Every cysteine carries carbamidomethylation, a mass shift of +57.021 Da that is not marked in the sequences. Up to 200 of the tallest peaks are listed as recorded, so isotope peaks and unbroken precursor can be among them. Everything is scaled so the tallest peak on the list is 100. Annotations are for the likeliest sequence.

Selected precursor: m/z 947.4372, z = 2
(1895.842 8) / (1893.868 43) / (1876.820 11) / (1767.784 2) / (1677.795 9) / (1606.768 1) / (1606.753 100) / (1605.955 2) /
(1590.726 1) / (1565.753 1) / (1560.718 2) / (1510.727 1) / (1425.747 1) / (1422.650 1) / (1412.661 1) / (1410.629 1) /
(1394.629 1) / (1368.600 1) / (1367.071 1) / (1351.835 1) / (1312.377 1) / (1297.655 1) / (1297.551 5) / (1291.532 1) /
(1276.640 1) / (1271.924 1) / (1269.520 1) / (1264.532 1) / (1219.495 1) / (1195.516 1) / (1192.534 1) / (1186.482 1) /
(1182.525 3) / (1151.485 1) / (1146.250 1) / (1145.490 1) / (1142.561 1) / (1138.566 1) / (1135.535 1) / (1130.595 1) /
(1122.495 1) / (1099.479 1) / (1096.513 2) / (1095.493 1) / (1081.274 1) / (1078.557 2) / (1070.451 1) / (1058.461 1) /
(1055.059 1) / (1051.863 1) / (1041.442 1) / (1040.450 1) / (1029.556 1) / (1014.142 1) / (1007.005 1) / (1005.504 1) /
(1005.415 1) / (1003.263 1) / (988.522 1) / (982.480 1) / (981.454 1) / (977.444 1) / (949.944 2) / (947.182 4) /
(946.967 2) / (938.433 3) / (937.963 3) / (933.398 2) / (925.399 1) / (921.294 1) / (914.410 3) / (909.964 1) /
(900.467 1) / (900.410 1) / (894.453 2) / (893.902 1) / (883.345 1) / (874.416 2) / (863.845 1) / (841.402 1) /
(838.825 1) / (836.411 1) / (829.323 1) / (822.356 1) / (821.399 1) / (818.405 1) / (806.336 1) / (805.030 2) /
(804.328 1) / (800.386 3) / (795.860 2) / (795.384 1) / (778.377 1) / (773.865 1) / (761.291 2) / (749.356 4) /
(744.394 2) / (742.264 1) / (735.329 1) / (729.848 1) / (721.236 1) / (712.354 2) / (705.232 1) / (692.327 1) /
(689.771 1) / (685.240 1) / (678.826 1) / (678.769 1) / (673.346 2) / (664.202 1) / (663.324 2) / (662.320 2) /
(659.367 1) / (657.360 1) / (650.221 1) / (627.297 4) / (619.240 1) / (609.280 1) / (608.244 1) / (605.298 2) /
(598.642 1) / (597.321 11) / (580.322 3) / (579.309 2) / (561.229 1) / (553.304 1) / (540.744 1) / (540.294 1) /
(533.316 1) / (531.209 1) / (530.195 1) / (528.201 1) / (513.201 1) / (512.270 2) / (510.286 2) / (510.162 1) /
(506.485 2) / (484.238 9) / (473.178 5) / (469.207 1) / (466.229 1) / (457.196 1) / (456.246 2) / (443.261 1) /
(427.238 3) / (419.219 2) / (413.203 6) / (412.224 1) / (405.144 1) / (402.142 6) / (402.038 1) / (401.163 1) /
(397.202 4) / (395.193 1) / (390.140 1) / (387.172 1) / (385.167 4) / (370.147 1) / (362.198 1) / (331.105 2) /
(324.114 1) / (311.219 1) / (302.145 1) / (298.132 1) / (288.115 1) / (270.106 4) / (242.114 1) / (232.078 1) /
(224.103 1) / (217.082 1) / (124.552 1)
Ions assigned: no ion series assigned
Sequence: not identified

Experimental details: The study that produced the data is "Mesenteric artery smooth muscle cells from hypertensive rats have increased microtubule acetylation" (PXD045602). The sample was prepared from Rattus norvegicus. Recorded for this sample: material: mesenteric artery; extract: anti-acetylated tubulin immunoprecipitation, trypsin and Glu-C digest. Protease for the digest: trypsin. Mass spectrometer: timsTOF Pro. These are deconvoluted peaks, so an ion of higher charge, the precursor included, can appear at its 1+ m/z.